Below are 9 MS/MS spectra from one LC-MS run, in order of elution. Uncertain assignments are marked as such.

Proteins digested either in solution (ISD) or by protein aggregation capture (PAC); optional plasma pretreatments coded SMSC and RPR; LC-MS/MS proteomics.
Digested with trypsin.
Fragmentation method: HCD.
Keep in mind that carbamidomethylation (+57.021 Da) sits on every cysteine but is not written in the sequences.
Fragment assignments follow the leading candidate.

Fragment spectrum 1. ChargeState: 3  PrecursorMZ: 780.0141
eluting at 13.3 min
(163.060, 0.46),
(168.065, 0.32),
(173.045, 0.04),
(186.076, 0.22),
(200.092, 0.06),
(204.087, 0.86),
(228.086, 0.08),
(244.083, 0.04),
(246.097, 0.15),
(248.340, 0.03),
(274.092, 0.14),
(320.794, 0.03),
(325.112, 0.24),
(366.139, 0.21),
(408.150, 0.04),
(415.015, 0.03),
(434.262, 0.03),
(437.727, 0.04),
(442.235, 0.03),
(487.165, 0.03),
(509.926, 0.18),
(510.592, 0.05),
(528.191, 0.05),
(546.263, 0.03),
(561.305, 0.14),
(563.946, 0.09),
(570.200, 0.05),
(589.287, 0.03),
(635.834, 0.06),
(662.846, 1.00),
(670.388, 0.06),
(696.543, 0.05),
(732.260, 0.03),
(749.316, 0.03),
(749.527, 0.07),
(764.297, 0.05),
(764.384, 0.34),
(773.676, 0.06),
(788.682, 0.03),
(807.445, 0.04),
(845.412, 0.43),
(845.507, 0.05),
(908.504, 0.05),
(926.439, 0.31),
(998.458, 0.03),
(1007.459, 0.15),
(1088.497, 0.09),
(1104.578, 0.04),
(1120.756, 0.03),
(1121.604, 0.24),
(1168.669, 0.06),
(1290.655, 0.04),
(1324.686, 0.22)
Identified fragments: 434.26 y4, 670.39 y6 +HV, 807.45 y7 +H, 908.50 y8 +T, 589.29 b5, 437.73 b8++ +VSV, 168.07 oxonium HexNAc-2H2O, 186.08 oxonium HexNAc-H2O, 204.09 oxonium HexNAc, 366.14 oxonium HexHexNAc, 442.24 Y1+++, 509.93 Y2+++, 528.19 oxonium Hex2HexNAc, 561.31 Y0++, 563.95 Y3+++, 662.85 Y1++, 764.38 Y2++, 845.41 Y3++, 926.44 Y4++, 1007.46 Y5++, 1121.60 Y0, 1324.69 Y1
Proposed peptide: N[+1216.4229]VTHHVSVTK
Assignment confidence: probable
Chemical formula: C94H156N18O50 | Theoretical neutral mass: 2337.0218 Da | Observed mass: 2337.020 Da

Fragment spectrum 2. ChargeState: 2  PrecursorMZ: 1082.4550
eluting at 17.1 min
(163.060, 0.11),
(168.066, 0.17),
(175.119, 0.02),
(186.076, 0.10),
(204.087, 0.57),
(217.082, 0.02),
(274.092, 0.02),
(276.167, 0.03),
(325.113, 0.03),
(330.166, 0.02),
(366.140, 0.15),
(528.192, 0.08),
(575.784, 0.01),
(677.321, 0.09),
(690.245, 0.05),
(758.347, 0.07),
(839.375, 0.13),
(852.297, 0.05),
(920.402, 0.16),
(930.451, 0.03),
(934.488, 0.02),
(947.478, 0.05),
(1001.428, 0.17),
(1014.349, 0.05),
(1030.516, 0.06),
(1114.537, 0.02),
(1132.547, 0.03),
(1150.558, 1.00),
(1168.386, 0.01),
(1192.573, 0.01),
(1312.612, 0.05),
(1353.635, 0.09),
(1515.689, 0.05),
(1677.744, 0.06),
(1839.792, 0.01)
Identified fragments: 175.12 y1 +R, 276.17 y2 +T, 217.08 b2 +SE, 330.17 b3 +L, 168.07 oxonium HexNAc-2H2O, 186.08 oxonium HexNAc-H2O, 204.09 oxonium HexNAc, 366.14 oxonium HexHexNAc, 528.19 oxonium Hex2HexNAc, 575.78 Y1++, 677.32 Y2++, 758.35 Y3++, 839.38 Y4++, 920.40 Y5++, 947.48 Y0, 1150.56 Y1, 1353.64 Y2, 1515.69 Y3, 1677.74 Y4, 1839.79 Y5
Proposed peptide: SELVN[+1216.4229]ETR
Assignment confidence: probable
Chemical formula: C84H142N14O51 | Theoretical neutral mass: 2162.8948 Da | Observed mass: 2162.895 Da

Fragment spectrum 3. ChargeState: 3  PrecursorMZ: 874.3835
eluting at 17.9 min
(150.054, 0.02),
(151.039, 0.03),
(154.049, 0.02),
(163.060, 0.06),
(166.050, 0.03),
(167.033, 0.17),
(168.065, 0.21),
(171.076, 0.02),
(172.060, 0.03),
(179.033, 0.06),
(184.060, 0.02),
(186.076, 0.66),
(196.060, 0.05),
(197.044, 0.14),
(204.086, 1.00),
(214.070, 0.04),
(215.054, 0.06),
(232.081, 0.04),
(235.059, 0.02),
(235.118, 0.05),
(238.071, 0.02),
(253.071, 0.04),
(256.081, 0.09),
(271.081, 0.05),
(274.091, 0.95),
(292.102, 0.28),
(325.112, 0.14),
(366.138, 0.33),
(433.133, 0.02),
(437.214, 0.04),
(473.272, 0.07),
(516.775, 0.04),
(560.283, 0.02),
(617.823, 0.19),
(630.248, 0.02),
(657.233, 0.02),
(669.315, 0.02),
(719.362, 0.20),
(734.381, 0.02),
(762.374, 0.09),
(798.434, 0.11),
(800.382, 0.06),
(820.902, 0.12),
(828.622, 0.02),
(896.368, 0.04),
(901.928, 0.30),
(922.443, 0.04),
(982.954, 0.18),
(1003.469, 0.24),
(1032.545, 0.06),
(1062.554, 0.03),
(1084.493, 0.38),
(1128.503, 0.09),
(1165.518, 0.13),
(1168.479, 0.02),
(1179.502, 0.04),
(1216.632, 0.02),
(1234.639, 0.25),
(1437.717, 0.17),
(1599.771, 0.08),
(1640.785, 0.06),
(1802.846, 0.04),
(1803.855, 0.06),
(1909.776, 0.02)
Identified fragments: no ion series assigned
Proposed peptide: unidentified
Observed mass: 2620.129 Da

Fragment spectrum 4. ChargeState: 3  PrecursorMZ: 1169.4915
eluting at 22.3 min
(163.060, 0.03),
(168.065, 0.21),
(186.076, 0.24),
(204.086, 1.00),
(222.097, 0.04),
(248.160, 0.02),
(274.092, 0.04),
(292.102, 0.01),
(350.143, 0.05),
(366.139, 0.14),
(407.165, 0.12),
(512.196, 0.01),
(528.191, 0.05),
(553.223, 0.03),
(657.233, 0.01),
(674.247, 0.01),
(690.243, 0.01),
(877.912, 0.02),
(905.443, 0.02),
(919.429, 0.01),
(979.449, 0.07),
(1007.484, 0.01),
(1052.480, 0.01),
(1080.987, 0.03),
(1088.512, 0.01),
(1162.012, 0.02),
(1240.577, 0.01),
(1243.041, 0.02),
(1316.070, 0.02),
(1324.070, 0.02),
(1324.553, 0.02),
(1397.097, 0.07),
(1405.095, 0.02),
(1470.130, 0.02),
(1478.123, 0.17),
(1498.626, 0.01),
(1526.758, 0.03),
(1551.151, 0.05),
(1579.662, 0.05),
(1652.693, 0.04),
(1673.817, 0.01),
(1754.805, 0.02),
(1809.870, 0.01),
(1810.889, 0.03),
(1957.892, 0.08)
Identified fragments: no ion series assigned
Proposed peptide: no peptide assigned
Observed mass: 3505.453 Da

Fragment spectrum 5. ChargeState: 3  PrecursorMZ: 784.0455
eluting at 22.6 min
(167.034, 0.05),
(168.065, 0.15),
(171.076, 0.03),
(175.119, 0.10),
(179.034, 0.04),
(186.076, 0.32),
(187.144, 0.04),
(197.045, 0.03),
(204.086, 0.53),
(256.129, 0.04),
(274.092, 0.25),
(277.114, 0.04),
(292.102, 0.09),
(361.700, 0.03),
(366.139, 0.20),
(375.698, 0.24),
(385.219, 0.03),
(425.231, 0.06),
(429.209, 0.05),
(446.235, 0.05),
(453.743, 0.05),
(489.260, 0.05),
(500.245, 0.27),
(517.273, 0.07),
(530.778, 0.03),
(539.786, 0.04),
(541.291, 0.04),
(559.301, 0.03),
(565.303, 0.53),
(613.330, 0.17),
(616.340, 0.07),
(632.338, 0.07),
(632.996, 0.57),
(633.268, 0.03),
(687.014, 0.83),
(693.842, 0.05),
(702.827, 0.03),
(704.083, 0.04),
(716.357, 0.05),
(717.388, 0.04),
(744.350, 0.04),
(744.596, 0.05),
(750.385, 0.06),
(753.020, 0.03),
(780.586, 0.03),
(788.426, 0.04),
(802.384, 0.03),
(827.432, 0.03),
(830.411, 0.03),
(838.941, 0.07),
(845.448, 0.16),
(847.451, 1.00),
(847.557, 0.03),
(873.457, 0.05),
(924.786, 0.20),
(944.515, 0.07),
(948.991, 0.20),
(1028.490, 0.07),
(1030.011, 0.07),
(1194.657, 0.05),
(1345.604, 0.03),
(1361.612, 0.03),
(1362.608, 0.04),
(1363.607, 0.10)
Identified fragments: 175.12 y1 +R, 446.24 y4 +PSS, 517.27 y5 +A, 616.34 y6 +V, 717.39 y7 +T, 788.43 y8 +A, 845.45 y9 +G, 944.52 y10 +V, 541.29 y11++ +H, 1194.66 y12 +L, 385.22 b3 +RVE, 500.25 b4 +D, 613.33 b5 +L, 750.39 b6 +H, 375.70 b6++, 425.23 b7++ +V, 453.74 b8++ +G, 489.26 b9++ +A, 539.79 b10++ +T, 429.21 y4-NH3, 827.43 y9-H2O, 530.78 b10-H2O++, 168.07 oxonium HexNAc-2H2O, 186.08 oxonium HexNAc-H2O, 204.09 oxonium HexNAc, 274.09 oxonium NeuAc-H2O, 292.10 oxonium NeuAc, 366.14 oxonium HexHexNAc, 565.30 Y0+++, 633.00 Y1+++, 847.45 Y0++, 948.99 Y1++, 256.13 internal-APS
Proposed peptide: RVEDLHVGATVAPSSR with O-linked sugar of composition HexNAc1Hex1NeuAc1 (+656.228 Da) (unlocalised)
Assignment confidence: probable
Observed mass: 2349.115 Da

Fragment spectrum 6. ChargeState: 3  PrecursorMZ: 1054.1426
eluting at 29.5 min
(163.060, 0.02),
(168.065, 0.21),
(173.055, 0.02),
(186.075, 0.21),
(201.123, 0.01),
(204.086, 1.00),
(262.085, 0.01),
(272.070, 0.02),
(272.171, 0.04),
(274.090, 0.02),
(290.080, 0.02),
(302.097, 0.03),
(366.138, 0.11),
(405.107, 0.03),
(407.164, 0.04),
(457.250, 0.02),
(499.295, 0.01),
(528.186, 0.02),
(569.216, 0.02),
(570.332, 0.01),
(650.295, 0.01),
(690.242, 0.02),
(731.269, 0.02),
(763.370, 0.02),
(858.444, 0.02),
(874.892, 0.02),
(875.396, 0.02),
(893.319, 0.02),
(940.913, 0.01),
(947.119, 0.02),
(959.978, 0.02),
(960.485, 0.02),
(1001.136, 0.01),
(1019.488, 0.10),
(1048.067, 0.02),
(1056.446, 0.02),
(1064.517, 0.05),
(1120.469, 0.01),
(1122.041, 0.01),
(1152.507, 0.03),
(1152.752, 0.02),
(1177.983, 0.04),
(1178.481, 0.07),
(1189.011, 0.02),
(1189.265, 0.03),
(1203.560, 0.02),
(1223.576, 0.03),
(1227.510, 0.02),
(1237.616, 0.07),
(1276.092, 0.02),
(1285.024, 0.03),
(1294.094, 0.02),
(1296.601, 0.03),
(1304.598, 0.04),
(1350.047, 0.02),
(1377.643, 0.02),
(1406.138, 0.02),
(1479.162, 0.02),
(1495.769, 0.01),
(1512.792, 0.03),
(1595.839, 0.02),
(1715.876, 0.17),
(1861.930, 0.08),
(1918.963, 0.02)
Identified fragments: 272.17 y2 +PR, 499.30 y4 +NI, 570.33 y5 +A, 168.07 oxonium HexNAc-2H2O, 186.08 oxonium HexNAc-H2O, 204.09 oxonium HexNAc, 366.14 oxonium HexHexNAc, 528.19 oxonium Hex2HexNAc, 858.44 Y1++, 959.98 Y2++, 1122.04 Y4++, 1512.79 Y0, 1715.88 Y1, 1861.93 Y1+Fuc, 1918.96 Y2, 201.12 internal-SL, 960.49 Y2++ isotope
Proposed peptide: ITDIEN[+1647.6132]GSLANIPR
Assignment confidence: probable
Chemical formula: C128H214N24O67 | Theoretical neutral mass: 3159.4076 Da | Observed mass: 3159.406 Da

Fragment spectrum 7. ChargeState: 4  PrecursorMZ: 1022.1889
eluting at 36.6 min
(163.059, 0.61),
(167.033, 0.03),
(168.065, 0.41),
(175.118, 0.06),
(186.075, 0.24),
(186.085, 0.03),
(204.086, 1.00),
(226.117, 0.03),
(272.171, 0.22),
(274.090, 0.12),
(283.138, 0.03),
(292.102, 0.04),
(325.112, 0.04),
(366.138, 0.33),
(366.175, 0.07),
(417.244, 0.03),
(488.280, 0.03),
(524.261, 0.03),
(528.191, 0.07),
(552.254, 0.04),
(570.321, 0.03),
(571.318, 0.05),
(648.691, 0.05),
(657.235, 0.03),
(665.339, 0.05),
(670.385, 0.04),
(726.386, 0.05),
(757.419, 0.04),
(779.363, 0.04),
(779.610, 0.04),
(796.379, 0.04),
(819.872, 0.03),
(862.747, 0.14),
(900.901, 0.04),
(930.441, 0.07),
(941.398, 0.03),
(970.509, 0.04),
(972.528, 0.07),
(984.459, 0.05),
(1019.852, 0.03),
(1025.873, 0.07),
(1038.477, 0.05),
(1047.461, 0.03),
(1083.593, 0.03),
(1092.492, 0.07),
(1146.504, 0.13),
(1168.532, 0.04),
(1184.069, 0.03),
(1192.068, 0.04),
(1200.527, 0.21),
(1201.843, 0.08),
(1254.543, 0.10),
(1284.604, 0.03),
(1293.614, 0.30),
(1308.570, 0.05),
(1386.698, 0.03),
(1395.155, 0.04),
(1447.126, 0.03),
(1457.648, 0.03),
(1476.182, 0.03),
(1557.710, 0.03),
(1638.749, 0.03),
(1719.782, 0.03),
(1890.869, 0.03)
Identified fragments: 175.12 y1 +R, 417.24 y3 +LE, 488.28 y4 +A, 726.39 y6 +TH, 970.51 y8 +MI, 1083.59 y9 +L, 1386.70 y12 +SSE, 366.18 b3 +LDH, 552.25 b4 +W, 665.34 b5 +L, 796.38 b6 +M, 524.26 a4, 168.07 oxonium HexNAc-2H2O, 186.08 oxonium HexNAc-H2O, 204.09 oxonium HexNAc, 366.14 oxonium HexHexNAc, 528.19 oxonium Hex2HexNAc, 862.75 Y1+++, 930.44 Y2+++, 984.46 Y3+++, 1038.48 Y4+++, 1092.49 Y5+++, 1192.07 Y0++, 1293.61 Y1++, 1395.16 Y2++, 1476.18 Y3++
Proposed peptide: LDHWLMSNSSELMITHALER, glycosylated (about 1703 Da of glycan, composition uncertain)
Assignment confidence: probable
Observed mass: 4084.726 Da

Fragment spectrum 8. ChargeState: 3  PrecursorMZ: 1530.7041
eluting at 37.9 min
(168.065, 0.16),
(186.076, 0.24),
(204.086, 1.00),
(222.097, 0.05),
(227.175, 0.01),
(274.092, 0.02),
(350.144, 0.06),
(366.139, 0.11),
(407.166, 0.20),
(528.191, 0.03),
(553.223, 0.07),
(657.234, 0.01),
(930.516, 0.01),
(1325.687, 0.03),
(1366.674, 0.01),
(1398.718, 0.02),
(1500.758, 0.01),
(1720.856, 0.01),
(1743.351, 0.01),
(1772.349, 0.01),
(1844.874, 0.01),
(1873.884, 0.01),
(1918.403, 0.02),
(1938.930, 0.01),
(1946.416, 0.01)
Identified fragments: no ion series assigned
Proposed peptide: no reliable match
Observed mass: 4589.090 Da

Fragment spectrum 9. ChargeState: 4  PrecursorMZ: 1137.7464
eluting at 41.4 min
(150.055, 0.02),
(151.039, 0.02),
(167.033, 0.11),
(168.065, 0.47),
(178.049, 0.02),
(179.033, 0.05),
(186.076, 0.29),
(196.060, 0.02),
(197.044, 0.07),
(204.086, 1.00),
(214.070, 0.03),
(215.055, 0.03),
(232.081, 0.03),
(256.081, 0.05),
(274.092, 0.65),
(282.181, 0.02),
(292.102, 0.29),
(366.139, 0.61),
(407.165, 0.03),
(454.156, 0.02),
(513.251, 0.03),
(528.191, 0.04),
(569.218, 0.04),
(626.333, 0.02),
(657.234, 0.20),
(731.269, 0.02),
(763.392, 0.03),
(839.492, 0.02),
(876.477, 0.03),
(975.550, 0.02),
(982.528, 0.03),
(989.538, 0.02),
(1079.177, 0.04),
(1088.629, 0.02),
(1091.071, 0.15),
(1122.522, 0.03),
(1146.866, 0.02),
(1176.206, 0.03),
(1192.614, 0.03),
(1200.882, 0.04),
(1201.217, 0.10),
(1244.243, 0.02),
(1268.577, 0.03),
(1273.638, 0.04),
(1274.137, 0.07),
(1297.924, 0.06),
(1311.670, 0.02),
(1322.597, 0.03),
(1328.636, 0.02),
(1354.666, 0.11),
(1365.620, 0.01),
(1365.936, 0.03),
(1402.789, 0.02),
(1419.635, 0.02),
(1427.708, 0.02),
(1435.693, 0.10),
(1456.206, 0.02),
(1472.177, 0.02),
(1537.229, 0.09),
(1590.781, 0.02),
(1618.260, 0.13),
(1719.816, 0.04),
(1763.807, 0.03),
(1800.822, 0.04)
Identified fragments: 513.25 y4, 626.33 y5 +L, 763.39 y6 +H, 876.48 y7 +L, 975.55 y8 +V, 1088.63 y9 +L, 1402.79 y12 +SNL, 168.07 oxonium HexNAc-2H2O, 186.08 oxonium HexNAc-H2O, 204.09 oxonium HexNAc, 274.09 oxonium NeuAc-H2O, 292.10 oxonium NeuAc, 366.14 oxonium HexHexNAc, 528.19 oxonium Hex2HexNAc, 657.23 oxonium HexHexNAcNeuAc, 989.54 Y0++, 1091.07 Y1++, 1192.61 Y2++, 1273.64 Y3++, 1354.67 Y4++, 1435.69 Y5++, 1274.14 Y3++ isotope
Proposed peptide: NSFN[+2569.9046]ISNLLVLHLSHNR
Assignment confidence: probable
Chemical formula: C185H299N35O96 | Theoretical neutral mass: 4546.9591 Da | Observed mass: 4546.956 Da